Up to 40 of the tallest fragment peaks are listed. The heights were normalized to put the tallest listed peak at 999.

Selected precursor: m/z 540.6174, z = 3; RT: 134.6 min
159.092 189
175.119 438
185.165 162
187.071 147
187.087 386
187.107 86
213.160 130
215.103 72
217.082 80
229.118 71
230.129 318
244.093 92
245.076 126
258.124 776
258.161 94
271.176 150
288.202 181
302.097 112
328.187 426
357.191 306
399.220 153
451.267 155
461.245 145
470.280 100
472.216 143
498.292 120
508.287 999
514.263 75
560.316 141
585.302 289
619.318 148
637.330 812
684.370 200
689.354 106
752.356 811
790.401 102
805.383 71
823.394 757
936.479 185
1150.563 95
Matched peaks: 175.119 = y1, 288.202 = y2, 451.267 = y3, 508.287 = y4, 637.330 = y5, 752.356 = y6, 823.394 = y7, 936.479 = y8, 1150.563 = y10, 258.124 = b2, 357.191 = b3, 470.280 = b4, 585.302 = b5, 684.370 = b6, 271.176 = y2-NH3, 619.318 = y5-H2O, 805.383 = y7-H2O, 230.129 = a2, 185.165 = VL-CO internal, 187.071 = AD internal, 187.107 = DV-CO internal, 213.160 = VL internal, 215.103 = DV internal, 217.082 = DE-CO internal, 229.118 = LD internal, 245.076 = DE internal, 302.097 = DEG internal, 328.187 = VLD internal, 399.220 = DVLA internal, 514.263 = WVLD internal, 159.092 = imm(W)
What it could be:
1) AWVLDVLADEGYIR [99%]
PTMs: none
Chemical formula: C75H114N18O22
Mass error: -3.2 ppm
Explained intensity: 87%
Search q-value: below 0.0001
Residues the ladder does not order: A1-W2
Further peaks fit a co-eluting peptide: DQFLTILTEVTNAR (3+, m/z 540.96): 244.093 = b2, 461.245 = y4, 560.316 = y5, 689.354 = y6, 790.401 = y7

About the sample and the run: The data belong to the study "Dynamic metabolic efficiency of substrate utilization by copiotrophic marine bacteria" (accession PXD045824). The study covers Alteromonas macleodii and Ruegeria pomeroyi DSS-3. Conditions of this sample: strain: DSS-3; material: cells; medium: acetate. For digestion, trypsin was used. Run on Orbitrap Fusion.